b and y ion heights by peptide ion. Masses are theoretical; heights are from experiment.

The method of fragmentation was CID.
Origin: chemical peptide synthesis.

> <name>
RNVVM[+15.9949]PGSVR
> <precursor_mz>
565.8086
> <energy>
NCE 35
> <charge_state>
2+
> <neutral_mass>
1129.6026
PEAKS
mass=616.324, height=1.000 b5
mass=956.498, height=0.776 b9
mass=974.509, height=0.618 y9
mass=175.119, height=0.438 y1
mass=515.294, height=0.397 y5
mass=469.288, height=0.383 b4
mass=857.430, height=0.233 b8
mass=860.466, height=0.216 y8
mass=761.397, height=0.178 y7
mass=487.758, height=0.138 y9^2+
mass=662.329, height=0.126 y6
mass=274.187, height=0.122 y2
mass=770.398, height=0.104 b7
mass=271.151, height=0.093 b2
mass=385.703, height=0.089 b7^2+
mass=370.220, height=0.065 b3
mass=258.150, height=0.059 y5^2+
mass=381.202, height=0.038 y7^2+
mass=478.753, height=0.038 b9^2+
mass=418.241, height=0.038 y4
mass=361.219, height=0.032 y3
mass=713.376, height=0.020 b6
END

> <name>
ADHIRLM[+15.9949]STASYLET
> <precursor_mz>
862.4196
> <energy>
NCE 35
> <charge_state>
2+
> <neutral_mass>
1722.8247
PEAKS
mass=802.891, height=1.000 b14^2+
mass=738.369, height=0.520 b13^2+
mass=681.827, height=0.219 b12^2+
mass=1112.552, height=0.091 b10
mass=853.435, height=0.090 b7
mass=706.399, height=0.073 b6
mass=1362.647, height=0.072 b12
mass=600.296, height=0.063 b11^2+
mass=769.388, height=0.050 y13^2+
mass=1199.584, height=0.047 b11
mass=1041.515, height=0.036 b9
mass=1287.625, height=0.035 y11
mass=1475.731, height=0.034 b13
mass=593.315, height=0.026 b5
mass=556.779, height=0.025 b10^2+
mass=940.467, height=0.018 b8
mass=784.372, height=0.016 y7
mass=1131.524, height=0.015 y10
mass=324.130, height=0.012 b3
mass=437.214, height=0.011 b4
mass=1400.709, height=0.010 y12
mass=612.288, height=0.009 y5
mass=362.192, height=0.009 y3
mass=683.325, height=0.008 y6
mass=1018.440, height=0.008 y9
mass=525.255, height=0.008 y4
mass=521.261, height=0.005 b9^2+
mass=700.858, height=0.004 y12^2+
mass=644.316, height=0.004 y11^2+
mass=249.108, height=0.003 y2
mass=871.404, height=0.003 y8
mass=427.221, height=0.001 b7^2+
mass=1604.774, height=0.001 b14
END

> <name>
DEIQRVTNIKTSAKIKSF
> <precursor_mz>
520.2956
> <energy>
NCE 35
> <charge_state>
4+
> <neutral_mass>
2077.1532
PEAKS
mass=612.035, height=1.000 y16^3+
mass=574.340, height=0.417 y15^3+
mass=505.306, height=0.182 y9^2+
mass=245.077, height=0.094 b2
mass=669.393, height=0.082 y12^2+
mass=618.869, height=0.080 y11^2+
mass=609.355, height=0.053 b16^3+
mass=638.365, height=0.043 b17^3+
mass=531.654, height=0.039 y14^3+
mass=494.297, height=0.036 y4
mass=446.598, height=0.034 y12^3+
mass=561.848, height=0.031 y10^2+
mass=441.258, height=0.025 y8^2+
mass=881.509, height=0.022 y8
mass=479.621, height=0.022 y13^3+
mass=166.086, height=0.021 y1
mass=412.915, height=0.020 y11^3+
mass=642.321, height=0.020 b5
mass=462.584, height=0.019 b12^3+
mass=622.392, height=0.019 y5
mass=358.161, height=0.017 b3
mass=321.664, height=0.015 b5^2+
mass=381.213, height=0.014 y3
mass=486.219, height=0.014 b4
mass=486.263, height=0.014 b13^3+
mass=718.927, height=0.013 y13^2+
mass=253.118, height=0.012 y2
mass=792.939, height=0.011 b14^2+
mass=528.962, height=0.011 b14^3+
mass=294.508, height=0.011 y8^3+
mass=649.857, height=0.011 b11^2+
mass=780.461, height=0.010 y7
mass=655.049, height=0.010 y17^3+
mass=741.389, height=0.010 b6
mass=421.722, height=0.010 b7^2+
mass=374.901, height=0.009 y10^3+
mass=599.333, height=0.008 b10^2+
mass=693.373, height=0.008 b12^2+
mass=693.429, height=0.008 y6
mass=433.574, height=0.008 b11^3+
mass=728.891, height=0.007 b13^2+
mass=535.285, height=0.006 b9^2+
mass=956.480, height=0.006 b8
mass=371.198, height=0.006 b6^2+
mass=842.437, height=0.005 b7
mass=1069.564, height=0.005 b9
mass=347.218, height=0.005 y6^2+
mass=337.206, height=0.004 y9^3+
mass=247.652, height=0.004 y4^2+
mass=399.891, height=0.004 b10^3+
mass=1009.604, height=0.004 y9
mass=566.656, height=0.003 b15^3+
mass=311.700, height=0.003 y5^2+
mass=849.481, height=0.003 b15^2+
mass=191.110, height=0.001 y3^2+
mass=260.825, height=0.001 y7^3+
mass=982.070, height=0.001 y17^2+
mass=231.815, height=0.001 y6^3+
mass=208.136, height=0.001 y5^3+
mass=917.549, height=0.001 y16^2+
mass=913.528, height=0.001 b16^2+
mass=1122.688, height=0.001 y10
END

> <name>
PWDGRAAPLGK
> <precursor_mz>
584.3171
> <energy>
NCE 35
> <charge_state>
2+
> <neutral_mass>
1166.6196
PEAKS
mass=754.363, height=1.000 b7
mass=884.495, height=0.665 y9
mass=414.271, height=0.568 y4
mass=769.468, height=0.559 y8
mass=964.500, height=0.540 b9
mass=535.791, height=0.370 y10^2+
mass=399.166, height=0.356 b3
mass=1021.521, height=0.333 b10
mass=204.134, height=0.196 y2
mass=284.139, height=0.193 b2
mass=385.238, height=0.176 y8^2+
mass=426.212, height=0.143 b8^2+
mass=1070.574, height=0.136 y10
mass=511.264, height=0.117 b10^2+
mass=556.345, height=0.108 y6
mass=482.754, height=0.094 b9^2+
mass=612.289, height=0.081 b5
mass=442.751, height=0.068 y9^2+
mass=683.326, height=0.067 b6
mass=851.416, height=0.058 b8
mass=485.308, height=0.054 y5
mass=317.218, height=0.048 y3
mass=377.685, height=0.031 b7^2+
mass=712.446, height=0.021 y7
mass=456.188, height=0.014 b4
mass=342.167, height=0.006 b6^2+
mass=243.158, height=0.003 y5^2+
mass=306.648, height=0.002 b5^2+
END

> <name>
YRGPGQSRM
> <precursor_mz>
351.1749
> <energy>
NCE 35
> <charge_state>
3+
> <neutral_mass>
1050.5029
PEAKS
mass=393.191, height=1.000 y3
mass=330.167, height=0.593 b6^2+
mass=266.137, height=0.407 b5^2+
mass=521.250, height=0.224 y4
mass=261.129, height=0.191 y4^2+
mass=531.267, height=0.190 b5
mass=377.193, height=0.177 b3
mass=451.733, height=0.170 b8^2+
mass=366.677, height=0.145 y7^2+
mass=444.727, height=0.130 y8^2+
mass=578.271, height=0.129 y5
mass=320.172, height=0.107 b2
mass=306.159, height=0.095 y2
mass=338.166, height=0.051 y6^2+
mass=237.627, height=0.039 b4^2+
mass=150.058, height=0.038 y1
mass=197.099, height=0.031 y3^2+
mass=373.683, height=0.025 b7^2+
mass=659.326, height=0.018 b6
mass=289.639, height=0.006 y5^2+
mass=189.100, height=0.004 b3^2+
mass=474.246, height=0.002 b4
mass=675.324, height=0.002 y6
mass=732.346, height=0.001 y7
mass=153.583, height=0.001 y2^2+
END

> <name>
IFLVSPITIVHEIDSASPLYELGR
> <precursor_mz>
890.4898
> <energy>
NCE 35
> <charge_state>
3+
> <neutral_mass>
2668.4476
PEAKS
mass=1099.079, height=1.000 y20^2+
mass=1205.155, height=0.979 y22^2+
mass=1148.613, height=0.613 y21^2+
mass=1055.563, height=0.606 y19^2+
mass=847.467, height=0.257 y7
mass=934.499, height=0.212 y8
mass=868.485, height=0.119 b16^2+
mass=374.244, height=0.094 b3
mass=1207.595, height=0.076 y11
mass=1092.568, height=0.064 y10
mass=793.894, height=0.062 y14^2+
mass=912.001, height=0.056 b17^2+
mass=1278.689, height=0.055 y23^2+
mass=473.312, height=0.045 b4
mass=424.237, height=0.045 y7^2+
mass=261.160, height=0.041 b2
mass=637.330, height=0.041 y5
mass=770.481, height=0.038 b7
mass=560.344, height=0.036 b5
mass=1163.122, height=0.034 b21^2+
mass=474.267, height=0.030 y4
mass=789.451, height=0.030 b14^2+
mass=843.428, height=0.028 y15^2+
mass=950.494, height=0.027 y17^2+
mass=1005.536, height=0.026 y9
mass=1320.679, height=0.025 y12
mass=871.529, height=0.022 b8
mass=725.365, height=0.022 y13^2+
mass=1017.070, height=0.021 b19^2+
mass=1219.665, height=0.021 b22^2+
mass=657.397, height=0.021 b6
mass=1220.740, height=0.021 b11
mass=467.753, height=0.018 y8^2+
mass=984.613, height=0.017 b9
mass=832.967, height=0.016 b15^2+
mass=731.937, height=0.015 b13^2+
mass=960.527, height=0.014 b18^2+
mass=1083.681, height=0.013 b10
mass=1449.722, height=0.012 y13
mass=675.395, height=0.011 b12^2+
mass=345.224, height=0.010 y3
mass=1462.867, height=0.009 b13
mass=546.788, height=0.009 y10^2+
mass=899.970, height=0.009 y16^2+
mass=503.272, height=0.008 y9^2+
mass=1349.783, height=0.008 b12
mass=750.414, height=0.007 y6
mass=1248.175, height=0.007 b23^2+
mass=604.301, height=0.004 y11^2+
mass=1685.849, height=0.004 y15
mass=1577.894, height=0.004 b14
mass=1586.781, height=0.004 y14
mass=319.169, height=0.001 y5^2+
mass=1735.963, height=0.001 b16
mass=1822.995, height=0.001 b17
END

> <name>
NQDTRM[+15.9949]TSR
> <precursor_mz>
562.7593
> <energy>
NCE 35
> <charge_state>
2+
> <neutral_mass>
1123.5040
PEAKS
mass=384.195, height=1.000 y6^2+
mass=441.709, height=0.126 y7^2+
mass=510.234, height=0.105 y4
mass=950.400, height=0.073 b8
mass=615.284, height=0.061 b5
mass=243.109, height=0.060 b2
mass=262.151, height=0.057 y2
mass=863.368, height=0.054 b7
mass=882.410, height=0.052 y7
mass=175.119, height=0.049 y1
mass=358.136, height=0.048 b3
mass=363.199, height=0.043 y3
mass=505.738, height=0.042 y8^2+
mass=475.703, height=0.037 b8^2+
mass=432.187, height=0.032 b7^2+
mass=767.383, height=0.030 y6
mass=666.335, height=0.028 y5
mass=762.320, height=0.025 b6
mass=459.183, height=0.025 b4
mass=308.146, height=0.005 b5^2+
mass=1010.468, height=0.001 y8
END

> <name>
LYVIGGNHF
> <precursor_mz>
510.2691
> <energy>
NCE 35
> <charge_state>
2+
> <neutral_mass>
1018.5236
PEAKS
mass=743.383, height=1.000 y7
mass=531.231, height=0.863 y5
mass=644.315, height=0.848 y6
mass=277.155, height=0.739 b2
mass=376.223, height=0.657 b3
mass=489.307, height=0.401 b4
mass=474.210, height=0.234 y4
mass=427.730, height=0.176 b8^2+
mass=546.329, height=0.107 b5
mass=166.086, height=0.089 y1
mass=854.452, height=0.087 b8
mass=372.195, height=0.082 y7^2+
mass=453.727, height=0.038 y8^2+
mass=906.447, height=0.033 y8
mass=303.145, height=0.017 y2
mass=603.350, height=0.016 b6
mass=417.188, height=0.016 y3
mass=717.393, height=0.006 b7
mass=266.119, height=0.003 y5^2+
END

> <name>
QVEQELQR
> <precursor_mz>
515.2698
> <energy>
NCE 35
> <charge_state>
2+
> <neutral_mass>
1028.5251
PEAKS
mass=545.304, height=1.000 y4
mass=303.178, height=0.997 y2
mass=416.262, height=0.820 y3
mass=802.405, height=0.799 y6
mass=673.363, height=0.562 y5
mass=175.119, height=0.454 y1
mass=401.706, height=0.321 y6^2+
mass=337.185, height=0.173 y5^2+
mass=228.134, height=0.172 b2
mass=357.177, height=0.137 b3
mass=855.421, height=0.123 b7
mass=727.362, height=0.071 b6
mass=451.241, height=0.055 y7^2+
mass=485.235, height=0.047 b4
mass=614.278, height=0.042 b5
mass=901.474, height=0.036 y7
mass=273.156, height=0.004 y4^2+
END

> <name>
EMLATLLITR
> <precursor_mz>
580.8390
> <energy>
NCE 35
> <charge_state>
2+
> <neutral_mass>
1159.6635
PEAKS
mass=502.335, height=1.000 y4
mass=716.466, height=0.983 y6
mass=389.251, height=0.951 y3
mass=615.419, height=0.704 y5
mass=276.167, height=0.560 y2
mass=787.504, height=0.528 y7
mass=900.588, height=0.354 y8
mass=772.427, height=0.167 b7
mass=659.343, height=0.133 b6
mass=261.090, height=0.128 b2
mass=885.511, height=0.115 b8
mass=374.174, height=0.103 b3
mass=445.212, height=0.101 b4
mass=450.797, height=0.098 y8^2+
mass=546.259, height=0.089 b5
mass=986.559, height=0.047 b9
mass=175.119, height=0.046 y1
mass=516.318, height=0.016 y9^2+
mass=394.255, height=0.013 y7^2+
mass=358.737, height=0.005 y6^2+
mass=1031.628, height=0.003 y9
mass=308.213, height=0.001 y5^2+
END